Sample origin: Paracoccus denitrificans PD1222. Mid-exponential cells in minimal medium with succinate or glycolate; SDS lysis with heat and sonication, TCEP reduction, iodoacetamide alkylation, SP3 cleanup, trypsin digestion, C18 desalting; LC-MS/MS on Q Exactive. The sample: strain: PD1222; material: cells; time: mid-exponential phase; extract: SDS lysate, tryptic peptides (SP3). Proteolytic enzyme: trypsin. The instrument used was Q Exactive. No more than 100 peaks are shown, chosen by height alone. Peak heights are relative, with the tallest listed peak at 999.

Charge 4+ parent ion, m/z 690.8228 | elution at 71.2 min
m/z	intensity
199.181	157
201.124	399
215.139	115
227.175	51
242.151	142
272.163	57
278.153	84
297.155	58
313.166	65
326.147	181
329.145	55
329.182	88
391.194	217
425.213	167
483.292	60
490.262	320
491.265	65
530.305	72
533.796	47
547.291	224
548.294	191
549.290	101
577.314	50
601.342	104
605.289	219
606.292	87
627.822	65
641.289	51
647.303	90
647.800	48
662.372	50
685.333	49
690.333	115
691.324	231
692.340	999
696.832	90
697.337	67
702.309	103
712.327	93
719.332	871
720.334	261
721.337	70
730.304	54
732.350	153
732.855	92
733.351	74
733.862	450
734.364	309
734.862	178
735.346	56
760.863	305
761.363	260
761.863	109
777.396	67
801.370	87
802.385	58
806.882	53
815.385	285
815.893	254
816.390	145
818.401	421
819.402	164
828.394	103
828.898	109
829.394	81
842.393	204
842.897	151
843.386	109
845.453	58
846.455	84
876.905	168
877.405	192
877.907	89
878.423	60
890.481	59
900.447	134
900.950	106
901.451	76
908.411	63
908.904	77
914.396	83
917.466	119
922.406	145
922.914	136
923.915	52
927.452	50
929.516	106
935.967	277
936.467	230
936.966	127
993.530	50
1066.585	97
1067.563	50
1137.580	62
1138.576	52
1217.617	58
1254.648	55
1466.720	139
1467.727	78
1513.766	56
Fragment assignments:
391.194  y3 +SER
490.262  y4 +V
605.289  y5 +D
719.332  y6 +N
818.401  y7 +V
917.466  y8 +V
326.147  b3 +TSH
425.213  b4 +V
641.289  b6 +SE
712.327  b7 +A
914.396  b9 +MA
647.303  b12 2+ +LEH
696.832  b13 2+ +V
732.350  b14 2+ +A
760.863  b15 2+ +G
842.393  b16 2+ +Y
922.406  b17 2+ +C[+57.0215]
702.309  y6-NH3
801.370  y7-NH3
900.447  y8-NH3
329.145  int. VND
491.265  y4 isotope
606.292  y5 isotope
647.800  b12 2+ isotope
697.337  b13 2+ isotope
720.334  y6 isotope
721.337  y6 2nd isotope
732.855  b14 2+ isotope
733.351  b14 2+ 2nd isotope
761.363  b15 2+ isotope
761.863  b15 2+ 2nd isotope
819.402  y7 isotope
842.897  b16 2+ isotope
901.451  y8-NH3 isotope
922.914  b17 2+ isotope
Call: TSHVSEAMALEHVAGYC[+57.0215]VVNDVSER
ID confidence: very high
PTMs: carbamidomethylation on C17
Calculated mass: 2759.2643 Da
Mass error: -0.8 ppm
Intensity explained: 41%
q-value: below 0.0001
Protein's organism: Paracoccus denitrificans
Probably mixed in: TVAGIYPDGMHNTIAGALNR (3+, m/z 691.02): b2 201.124, b4 329.182, y5 530.305, y6 601.342, y9 929.516, y14 1466.720